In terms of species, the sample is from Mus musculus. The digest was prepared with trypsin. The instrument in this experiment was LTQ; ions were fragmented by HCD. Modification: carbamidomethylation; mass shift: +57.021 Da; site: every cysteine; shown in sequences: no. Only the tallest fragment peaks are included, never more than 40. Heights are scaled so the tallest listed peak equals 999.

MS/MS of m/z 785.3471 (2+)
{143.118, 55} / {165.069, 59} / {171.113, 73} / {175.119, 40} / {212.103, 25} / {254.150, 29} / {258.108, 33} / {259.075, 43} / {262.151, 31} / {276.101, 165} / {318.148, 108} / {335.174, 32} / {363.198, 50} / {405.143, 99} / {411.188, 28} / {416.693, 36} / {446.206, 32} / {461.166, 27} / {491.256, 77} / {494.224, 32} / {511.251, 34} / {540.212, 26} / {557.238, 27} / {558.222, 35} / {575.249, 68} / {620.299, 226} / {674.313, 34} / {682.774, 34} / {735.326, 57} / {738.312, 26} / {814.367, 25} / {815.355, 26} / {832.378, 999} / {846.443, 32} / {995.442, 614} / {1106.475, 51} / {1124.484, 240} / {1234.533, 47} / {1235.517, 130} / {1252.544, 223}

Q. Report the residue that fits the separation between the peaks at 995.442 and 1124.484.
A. The residue mass of glutamate (E) is 129.043, which matches the gap of 129.042.

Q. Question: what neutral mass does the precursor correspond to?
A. 1568.680 Da, calculated as (m/z − 1.00728) × 2.

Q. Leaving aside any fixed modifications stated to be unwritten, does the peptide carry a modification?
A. Yes, it is modified: oxidation on M3.

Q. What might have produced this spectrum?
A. GLM(+15.99)QEYPDEQTSR
Conf.: confident

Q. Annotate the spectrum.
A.
m/z 143.118: a2
m/z 171.113: b2
m/z 175.119: y1
m/z 254.150: b3-CH4SO
m/z 258.108: internal-QE
m/z 262.151: y2
m/z 276.101: internal-M(+15.99)Q
m/z 318.148: b3
m/z 363.198: y3
m/z 405.143: internal-M(+15.99)QE
m/z 416.693: y7++
m/z 446.206: b4
m/z 491.256: y4
m/z 511.251: b5-CH4SO
m/z 557.238: b5-H2O
m/z 558.222: b5-NH3
m/z 575.249: b5
m/z 620.299: y5
m/z 674.313: b6-CH4SO
m/z 735.326: y6
m/z 738.312: b6
m/z 814.367: y7-H2O
m/z 815.355: y7-NH3
m/z 832.378: y7
m/z 995.442: y8
m/z 1106.475: y9-H2O
m/z 1124.484: y9
m/z 1234.533: y10-H2O
m/z 1235.517: y10-NH3
m/z 1252.544: y10

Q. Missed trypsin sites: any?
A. No missed cleavages.

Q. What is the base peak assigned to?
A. m/z 832.378 corresponds to y7, i.e. the last 7 residues (PDEQTSR), charge 1+.

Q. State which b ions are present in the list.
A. b2, b3, b4, b5 and b6.